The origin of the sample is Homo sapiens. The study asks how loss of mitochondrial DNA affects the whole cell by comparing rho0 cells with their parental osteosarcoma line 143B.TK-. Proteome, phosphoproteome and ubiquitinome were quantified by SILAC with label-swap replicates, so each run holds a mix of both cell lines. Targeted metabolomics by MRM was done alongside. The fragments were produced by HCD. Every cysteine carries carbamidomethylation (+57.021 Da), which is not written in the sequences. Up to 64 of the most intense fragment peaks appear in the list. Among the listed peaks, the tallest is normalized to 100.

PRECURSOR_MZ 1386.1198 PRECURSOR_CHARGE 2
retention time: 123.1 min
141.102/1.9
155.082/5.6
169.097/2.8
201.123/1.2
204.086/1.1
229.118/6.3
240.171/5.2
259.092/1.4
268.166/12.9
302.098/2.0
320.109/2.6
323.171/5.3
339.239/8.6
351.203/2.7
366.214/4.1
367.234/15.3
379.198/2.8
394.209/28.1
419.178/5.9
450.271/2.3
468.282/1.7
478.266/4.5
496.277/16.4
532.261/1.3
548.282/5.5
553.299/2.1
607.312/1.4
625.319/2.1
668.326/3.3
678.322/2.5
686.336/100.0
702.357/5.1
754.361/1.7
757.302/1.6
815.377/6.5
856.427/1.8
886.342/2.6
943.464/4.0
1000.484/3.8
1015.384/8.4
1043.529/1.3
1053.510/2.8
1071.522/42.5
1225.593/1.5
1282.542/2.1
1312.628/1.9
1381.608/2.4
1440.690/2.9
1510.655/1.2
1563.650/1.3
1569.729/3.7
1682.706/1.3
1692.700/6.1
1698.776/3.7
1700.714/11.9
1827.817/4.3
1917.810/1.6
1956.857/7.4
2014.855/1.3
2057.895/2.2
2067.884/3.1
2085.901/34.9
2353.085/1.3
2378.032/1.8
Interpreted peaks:
141.102,a(2)
155.082,internal PG
169.097,b(2)
201.123,internal VE-CO
229.118,internal VE
259.092,internal EE
268.166,internal PGL
302.098,y(3)-H2O
320.109,y(3)
323.171,b(4)
366.214,a(5)
367.234,internal PGLV
394.209,b(5)
419.178,y(4)
496.277,internal PGLVE
532.261,y(5)
548.282,b(7)
553.299,internal PGLVEG
668.326,y(7)-H2O
686.336,y(7)
702.357,b(9)
815.377,y(8)
856.427,b(11)
943.464,b(12)
1000.484,b(13)
1043.529,a(14)
1053.510,b(14)-H2O
1071.522,b(14)
1225.593,b(16)
1312.628,b(17)
1440.690,b(18)
1569.729,b(19)
1682.706,y(16)-H2O
1698.776,b(20)
1700.714,y(16)
1827.817,b(21)
1956.857,b(22)
2057.895,a(23)
2067.884,b(23)-H2O
2085.901,b(23)
2378.032,y(25)
First choice: APPGAPGPGPGSGAPGSQEEEEEPGLVEGD (confidence 98%)
PTMs: none
Calculated monoisotopic mass: 2770.2206 Da
Error: +1.6 ppm
Source protein: Polyadenylate-binding protein 2 (PABPN1, Q86U42)
Protein positions: 79-108
Species: Homo sapiens
Order not fixed by the main ion series: A1-P2, P3-G4, P6-G7, P8-G9, P10-G11, P15-G16, P24-G25, E28-D30